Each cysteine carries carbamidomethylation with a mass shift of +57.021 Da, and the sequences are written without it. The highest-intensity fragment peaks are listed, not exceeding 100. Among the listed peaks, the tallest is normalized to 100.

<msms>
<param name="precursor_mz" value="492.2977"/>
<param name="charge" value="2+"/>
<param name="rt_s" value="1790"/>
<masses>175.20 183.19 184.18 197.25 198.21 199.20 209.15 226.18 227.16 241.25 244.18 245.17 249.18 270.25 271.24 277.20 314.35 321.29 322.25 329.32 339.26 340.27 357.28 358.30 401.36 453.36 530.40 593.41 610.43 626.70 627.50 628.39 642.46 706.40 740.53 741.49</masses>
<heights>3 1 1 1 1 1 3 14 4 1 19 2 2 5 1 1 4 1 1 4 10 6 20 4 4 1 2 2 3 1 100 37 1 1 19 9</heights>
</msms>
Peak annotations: 175.20: y1 +R; 401.36: y3 +II; 530.40: y4 +E; 627.50: y5 +P; 314.35: y5^2; 740.53: y6 +I; 244.18: b2 +DK; 357.28: b3 +I; 270.25: y2-H2O; 610.43: y5-NH3; 226.18: b2-H2O; 339.26: b3-H2O; 329.32: a3; 358.30: b3 iso1; 628.39: y5 iso1; 741.49: y6 iso1
Peptide: DKIPEIIR (0.85); or other (0.15)
Elemental formula: C44H78N12O13 | Monoisotopic mass: 982.5811 Da | Precursor error: -0.3 ppm | Intensity explained: 87% | Precursor neutral mass: 982.581 Da

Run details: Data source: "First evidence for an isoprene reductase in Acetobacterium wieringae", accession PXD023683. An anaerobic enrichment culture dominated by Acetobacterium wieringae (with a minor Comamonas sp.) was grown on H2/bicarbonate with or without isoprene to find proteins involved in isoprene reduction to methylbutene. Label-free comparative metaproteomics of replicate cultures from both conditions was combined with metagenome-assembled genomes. Sample details: organism: enrichment culture (Acetobacterium wieringae and Comamonas sp.); material: cells; medium: H2/bicarbonate minimal medium; treatment: isoprene; time: 10 days. The proteins were cleaved with trypsin. Acquired on Orbitrap Fusion Lumos with HCD. Low-resolution MS/MS; allow 0.5 m/z on fragment masses.